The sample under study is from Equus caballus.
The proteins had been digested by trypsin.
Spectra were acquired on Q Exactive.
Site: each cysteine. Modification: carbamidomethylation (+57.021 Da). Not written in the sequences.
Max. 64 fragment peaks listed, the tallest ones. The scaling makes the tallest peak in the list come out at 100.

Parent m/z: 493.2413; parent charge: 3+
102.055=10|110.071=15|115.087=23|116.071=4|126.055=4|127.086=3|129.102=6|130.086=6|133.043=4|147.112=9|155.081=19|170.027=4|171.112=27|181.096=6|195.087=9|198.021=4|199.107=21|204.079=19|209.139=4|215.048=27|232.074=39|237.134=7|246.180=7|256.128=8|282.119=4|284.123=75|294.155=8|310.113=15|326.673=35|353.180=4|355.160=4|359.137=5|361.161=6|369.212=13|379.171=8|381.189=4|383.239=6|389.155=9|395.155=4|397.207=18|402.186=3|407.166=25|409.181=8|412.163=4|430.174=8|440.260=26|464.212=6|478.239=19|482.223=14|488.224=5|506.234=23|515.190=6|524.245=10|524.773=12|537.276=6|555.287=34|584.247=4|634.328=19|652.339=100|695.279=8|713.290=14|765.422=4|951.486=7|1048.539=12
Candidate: ACPTPGEIPN[Deamidated]GHVK
Match confidence: confident
Alternatives: none in contention
Precursor mass error: -0.7 ppm | Cleavages seen: 11 of 13 | Order taken from the database: A1-C2, P3-T4
Ion assignments:
immonium E 102.055
immonium H 110.071
internal PG-28 127.086
y1-18 129.102
y1-17 130.086
immonium C(cam) 133.043
y1 147.112
internal PG 155.081
internal PT-28 171.112
internal PT-18 181.096
internal GH 195.087
internal PT 199.107
a2 204.079
internal HV-28 209.139
b2 232.074
internal HV 237.134
y2 246.180
internal TPG 256.128
internal PGE 284.123
internal GHV 294.155
internal N[Deamidated]GH 310.113
y6^2 326.673
internal PTPG 353.180
internal CPT 359.137
y3 383.239
internal PGEI 397.207
internal PN[Deamidated]GH 407.166
internal N[Deamidated]GHV 409.181
b4-18 412.163
b4 430.174
y4 440.260
internal PTPGE 482.223
internal PN[Deamidated]GHV 506.234
y10^2 524.773
y5 555.287
b6 584.247
y6 652.339
b7-18 695.279
b7 713.290
y7 765.422
y9 951.486
y10 1048.539